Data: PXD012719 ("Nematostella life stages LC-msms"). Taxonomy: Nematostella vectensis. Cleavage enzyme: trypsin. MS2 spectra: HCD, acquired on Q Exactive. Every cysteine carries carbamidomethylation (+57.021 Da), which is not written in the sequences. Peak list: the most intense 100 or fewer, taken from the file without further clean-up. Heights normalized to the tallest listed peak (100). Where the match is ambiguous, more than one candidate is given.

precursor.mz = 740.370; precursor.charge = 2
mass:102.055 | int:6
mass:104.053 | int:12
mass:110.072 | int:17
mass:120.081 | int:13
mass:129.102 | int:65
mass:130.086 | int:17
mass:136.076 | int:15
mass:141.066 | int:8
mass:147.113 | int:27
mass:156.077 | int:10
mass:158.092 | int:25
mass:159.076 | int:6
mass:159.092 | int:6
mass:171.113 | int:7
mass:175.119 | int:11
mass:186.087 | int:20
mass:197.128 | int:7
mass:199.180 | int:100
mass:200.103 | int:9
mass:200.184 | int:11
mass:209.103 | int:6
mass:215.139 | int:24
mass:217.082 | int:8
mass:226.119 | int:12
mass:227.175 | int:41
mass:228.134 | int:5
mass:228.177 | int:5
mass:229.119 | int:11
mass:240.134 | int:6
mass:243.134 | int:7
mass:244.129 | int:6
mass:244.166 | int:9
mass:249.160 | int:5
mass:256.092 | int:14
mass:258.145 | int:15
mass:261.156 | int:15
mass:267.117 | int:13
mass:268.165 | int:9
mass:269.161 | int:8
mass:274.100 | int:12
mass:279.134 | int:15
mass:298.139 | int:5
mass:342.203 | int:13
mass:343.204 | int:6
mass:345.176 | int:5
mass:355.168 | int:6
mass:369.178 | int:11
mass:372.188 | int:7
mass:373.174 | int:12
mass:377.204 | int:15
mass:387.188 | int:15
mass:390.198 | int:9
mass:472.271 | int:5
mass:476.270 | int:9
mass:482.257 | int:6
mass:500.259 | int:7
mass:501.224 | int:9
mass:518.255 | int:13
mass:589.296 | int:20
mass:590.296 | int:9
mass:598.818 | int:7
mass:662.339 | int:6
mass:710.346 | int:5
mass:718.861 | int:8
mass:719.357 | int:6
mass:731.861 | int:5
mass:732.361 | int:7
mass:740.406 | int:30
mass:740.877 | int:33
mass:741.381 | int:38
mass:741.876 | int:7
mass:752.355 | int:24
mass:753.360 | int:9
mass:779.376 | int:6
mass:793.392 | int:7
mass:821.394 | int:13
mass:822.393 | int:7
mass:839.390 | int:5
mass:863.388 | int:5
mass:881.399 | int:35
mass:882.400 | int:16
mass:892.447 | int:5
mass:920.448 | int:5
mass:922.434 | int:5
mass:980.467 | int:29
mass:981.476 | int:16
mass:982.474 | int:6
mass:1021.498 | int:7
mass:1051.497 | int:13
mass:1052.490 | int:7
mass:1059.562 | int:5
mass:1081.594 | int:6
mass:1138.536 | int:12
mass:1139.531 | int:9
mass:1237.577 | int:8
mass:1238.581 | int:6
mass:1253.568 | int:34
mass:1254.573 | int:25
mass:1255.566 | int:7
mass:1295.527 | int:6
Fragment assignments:
imm. E: 102.055
y1-H2O: 129.102
y1-NH3: 130.086
imm. Y: 136.076
internal SA-H2O: 141.066
y1: 147.113
internal SA: 159.076
internal AV: 171.113
a2: 199.180
internal AQ: 200.103
a2 iso1: 200.184
b2: 227.175
b2 iso1: 228.177
internal LD: 229.119
internal SAV-H2O: 240.134
y2-NH3: 244.129
internal DSA-H2O: 256.092
internal SAV: 258.145
y2: 261.156
internal DSA: 274.100
b3: 342.203
b3 iso1: 343.204
y3-H2O: 372.188
y3-NH3: 373.174
internal LDSA: 387.188
y3: 390.198
b5-H2O: 482.257
y4-NH3: 501.224
y4: 518.255
y5: 589.296
y5 iso1: 590.296
precursor-NH3(2+): 731.861
precursor-NH3(2+) iso1: 732.361
y6: 752.355
y6 iso1: 753.360
y7-H2O: 863.388
y7: 881.399
y7 iso1: 882.400
y8: 980.467
y8 iso1: 981.476
y8 iso2: 982.474
y9: 1051.497
y10: 1138.536
y10 iso1: 1139.531
y11: 1253.568
y11 iso1: 1254.573
y11 iso2: 1255.566
Top hit: LLDSAVEYAQENK 0.99
Modifications: none | Explained intensity: 59% | Bonds covered: 11 of 12 | Neutral mass: 1478.725 Da | Stretches of unproven order: none